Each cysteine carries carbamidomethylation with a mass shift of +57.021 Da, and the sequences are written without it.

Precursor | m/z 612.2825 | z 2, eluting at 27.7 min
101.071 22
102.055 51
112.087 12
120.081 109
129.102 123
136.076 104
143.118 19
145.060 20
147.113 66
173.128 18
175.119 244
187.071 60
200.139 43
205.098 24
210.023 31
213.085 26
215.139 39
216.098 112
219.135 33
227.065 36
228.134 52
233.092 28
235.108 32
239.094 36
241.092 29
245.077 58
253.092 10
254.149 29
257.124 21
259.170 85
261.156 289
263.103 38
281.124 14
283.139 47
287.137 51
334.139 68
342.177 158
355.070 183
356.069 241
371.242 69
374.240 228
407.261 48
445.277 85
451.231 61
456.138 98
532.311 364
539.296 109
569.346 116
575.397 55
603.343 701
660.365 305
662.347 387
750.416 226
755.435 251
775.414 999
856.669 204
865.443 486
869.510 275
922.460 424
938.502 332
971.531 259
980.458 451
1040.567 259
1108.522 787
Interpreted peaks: imm E 102.06; imm F 120.08; y1-H2O 129.10; y1 147.11; a3 216.10; internal-LGG 228.13; y3 261.16; internal-DFA 334.14; y4 374.24; y5 445.28; b5-H2O 456.14; y6 532.31; y7 603.34; y8 750.42; y9 865.44; y10 980.46
First choice: GGEDDFASALGGK
Reliability: 0.99
PTMs: none
Elemental formula: C51H78N14O21
Error: +3.1 ppm
Matched intensity: 34%
Backbone bonds with an ion: 9 of 12
Protein's organism: Chlamydomonas reinhardtii
Order taken from the database: G1-E3

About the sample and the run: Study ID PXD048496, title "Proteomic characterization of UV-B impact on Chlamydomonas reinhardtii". The sample was taken from Chlamydomonas reinhardtii. Conditions of this sample: material: cells, membrane-enriched pellet; treatment: UV-B; time: 16 h; medium: High Salt Medium. Digestion of the proteins employed trypsin. Measurements were performed with Q Exactive HF as the instrument.